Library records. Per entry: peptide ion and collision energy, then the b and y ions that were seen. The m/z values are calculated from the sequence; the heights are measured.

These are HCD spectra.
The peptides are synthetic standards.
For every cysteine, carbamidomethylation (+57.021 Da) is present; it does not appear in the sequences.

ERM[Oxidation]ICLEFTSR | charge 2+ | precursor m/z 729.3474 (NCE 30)
175.119 <58> "y1"
286.151 <30> "b2"
363.199 <10> "y3"
510.267 <62> "y4"
639.310 <33> "y5"
664.826 <100> "y10++"
752.394 <20> "y6"
912.424 <48> "y7"
948.428 <34> "b7"
1025.508 <39> "y8"
1172.544 <15> "y9"

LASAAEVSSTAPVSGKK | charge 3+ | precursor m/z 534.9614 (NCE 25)
147.113 <3> "y1"
185.128 <26> "b2"
272.160 <4> "b3"
308.195 <7> "y6++"
414.235 <1> "b5"
419.261 <2> "y4"
437.753 <1> "y9++"
481.269 <5> "y10++"
530.803 <6> "y11++"
543.277 <2> "b6"
595.325 <6> "y12++"
615.382 <16> "y6"
630.843 <17> "y13++"
666.362 <9> "y14++"
709.878 <100> "y15++"
729.378 <2> "b8"
745.396 <32> "y16++"
787.467 <3> "y8"
874.499 <4> "y9"
961.531 <9> "y10"
1060.600 <3> "y11"

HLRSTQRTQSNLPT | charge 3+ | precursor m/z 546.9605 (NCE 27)
120.066 <1> "y1"
217.118 <51> "y2"
330.202 <1> "y3"
440.249 <1> "b7++"
554.802 <1> "b9++"
598.318 <1> "b10++"
655.340 <36> "b11++"
694.866 <1> "y12++"
711.882 <100> "b12++"

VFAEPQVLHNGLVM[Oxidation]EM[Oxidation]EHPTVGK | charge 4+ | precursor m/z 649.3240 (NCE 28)
147.113 <7> "y1"
204.134 <8> "y2"
247.144 <34> "b2"
251.155 <4> "y5++"
318.181 <14> "b3"
447.224 <38> "b4"
501.303 <10> "y5"
570.936 <2> "y15+++"
595.763 <5> "y10++"
638.362 <2> "y6"
645.297 <7> "y11++"
684.340 <4> "y18+++"
716.691 <100> "y19+++"
730.350 <6> "y13++"
759.705 <5> "y20+++"
767.405 <7> "y7"
771.404 <3> "b7"
783.384 <38> "y21+++"
787.371 <5> "y14++"
832.407 <13> "y22+++"
855.901 <7> "y15++"
912.443 <7> "y16++"
961.977 <4> "y17++"
1074.532 <10> "y19++"

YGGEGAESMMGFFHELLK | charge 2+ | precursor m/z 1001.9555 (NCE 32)
147.113 <36> "y1"
221.092 <44> "b2"
260.197 <34> "y2"
278.114 <58> "b3"
373.281 <35> "y3"
407.156 <31> "b4"
464.178 <7> "b5"
502.324 <45> "y4"
639.382 <64> "y5"
664.257 <20> "b7"
751.289 <17> "b8"
751.297 <17> "b14++"
786.451 <49> "y6"
798.881 <15> "y14++"
815.819 <10> "b15++"
863.402 <10> "y15++"
872.361 <6> "b16++"
891.913 <17> "y16++"
920.424 <19> "y17++"
933.519 <24> "y7"
990.541 <100> "y8"
1121.581 <76> "y9"
1252.622 <40> "y10"
1339.654 <98> "y11"
1468.696 <38> "y12"
1596.755 <32> "y14"
1630.630 <8> "b15"

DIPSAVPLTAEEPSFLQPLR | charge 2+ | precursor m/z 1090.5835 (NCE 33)
175.119 <6> "y1"
229.118 <3> "b2"
326.171 <5> "b3"
385.256 <9> "y3"
484.240 <26> "b5"
583.309 <37> "b6"
799.433 <7> "y14++"
957.552 <34> "y8"
1086.594 <9> "y9"
1215.637 <9> "y10"
1286.674 <13> "y11"
1387.722 <15> "y12"
1500.806 <6> "y13"
1597.858 <100> "y14"
1696.927 <4> "y15"